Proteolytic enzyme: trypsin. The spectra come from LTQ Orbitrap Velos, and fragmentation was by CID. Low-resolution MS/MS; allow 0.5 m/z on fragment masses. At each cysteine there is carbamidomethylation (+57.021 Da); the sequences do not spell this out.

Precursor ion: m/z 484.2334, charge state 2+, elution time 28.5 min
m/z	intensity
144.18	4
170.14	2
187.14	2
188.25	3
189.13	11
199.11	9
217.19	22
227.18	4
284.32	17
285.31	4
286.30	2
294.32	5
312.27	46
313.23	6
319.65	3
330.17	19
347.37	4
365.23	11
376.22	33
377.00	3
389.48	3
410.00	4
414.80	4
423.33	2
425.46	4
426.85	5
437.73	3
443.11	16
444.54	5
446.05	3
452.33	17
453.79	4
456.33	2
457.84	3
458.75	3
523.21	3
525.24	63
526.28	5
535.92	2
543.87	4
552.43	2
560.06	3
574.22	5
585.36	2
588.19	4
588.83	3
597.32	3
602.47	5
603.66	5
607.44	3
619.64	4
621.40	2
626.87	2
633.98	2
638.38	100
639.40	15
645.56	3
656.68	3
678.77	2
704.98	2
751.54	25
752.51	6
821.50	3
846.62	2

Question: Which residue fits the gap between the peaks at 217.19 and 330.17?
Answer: A gap of 112.98 fits leucine or isoleucine (L/I), residue mass 113.08.

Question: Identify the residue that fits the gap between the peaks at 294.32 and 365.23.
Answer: The difference is 70.91, which corresponds to alanine (A), residue mass 71.04.

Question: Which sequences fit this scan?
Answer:
1. DTIICAM[Oxidation]K: firm

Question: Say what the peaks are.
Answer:
- y5, 638.38
- y4, 525.24
- b3-H2O, 312.27
- y6²⁺, 376.22
- y6, 751.54
- b2, 217.19
- b3, 330.17
- b4, 443.11
- y5 isotope, 639.40
- a2, 189.13
- y3, 365.23
- b2-H2O, 199.11
- y6 isotope, 752.51
- y4 isotope, 526.28
- y2, 294.32
- b7, 821.50
- y5-NH3, 621.40
- b5-H2O, 585.36

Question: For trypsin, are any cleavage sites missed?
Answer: Missed sites: 0.

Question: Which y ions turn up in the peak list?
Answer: y2, y3, y4, y5 and y6.